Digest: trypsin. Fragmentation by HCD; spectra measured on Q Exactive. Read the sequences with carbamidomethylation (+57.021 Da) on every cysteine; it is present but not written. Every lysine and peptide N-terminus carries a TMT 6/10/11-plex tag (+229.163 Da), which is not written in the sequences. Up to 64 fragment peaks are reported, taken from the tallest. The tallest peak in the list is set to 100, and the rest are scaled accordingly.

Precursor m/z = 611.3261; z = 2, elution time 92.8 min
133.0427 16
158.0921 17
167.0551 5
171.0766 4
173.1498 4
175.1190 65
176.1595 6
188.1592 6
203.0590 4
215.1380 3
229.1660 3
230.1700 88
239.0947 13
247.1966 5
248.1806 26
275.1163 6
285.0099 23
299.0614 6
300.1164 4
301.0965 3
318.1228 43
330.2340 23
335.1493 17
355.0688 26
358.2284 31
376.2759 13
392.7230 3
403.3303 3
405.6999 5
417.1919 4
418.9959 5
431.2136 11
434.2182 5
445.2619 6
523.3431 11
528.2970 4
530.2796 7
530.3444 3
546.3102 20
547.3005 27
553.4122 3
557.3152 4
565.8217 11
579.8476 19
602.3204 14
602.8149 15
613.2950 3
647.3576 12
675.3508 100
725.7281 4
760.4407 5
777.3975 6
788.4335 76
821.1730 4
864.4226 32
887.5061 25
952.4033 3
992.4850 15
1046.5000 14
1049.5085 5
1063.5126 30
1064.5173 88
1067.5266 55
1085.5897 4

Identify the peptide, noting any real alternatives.
QSTELVCR (prob. 0.99)

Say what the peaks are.
- imm C(cam), 133.0427
- y1-NH3+, 158.0921
- y1+, 175.1190
- intact tag, 230.1700
- y2-NH3+, 318.1228
- a1+, 330.2340
- y2+, 335.1493
- b1+, 358.2284
- y3-NH3+, 417.1919
- STEL internal, 431.2136
- y3+, 434.2182
- b2+, 445.2619
- b3-H2O+, 528.2970
- y4-NH3+, 530.2796
- b3+, 546.3102
- y4+, 547.3005
- precursor-H2O++, 602.3204
- precursor-NH3++, 602.8149
- a4+, 647.3576
- b4+, 675.3508
- a5+, 760.4407
- y6+, 777.3975
- b5+, 788.4335
- y7+, 864.4226
- b6+, 887.5061

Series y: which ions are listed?
y1, y2, y3, y4, y6 and y7.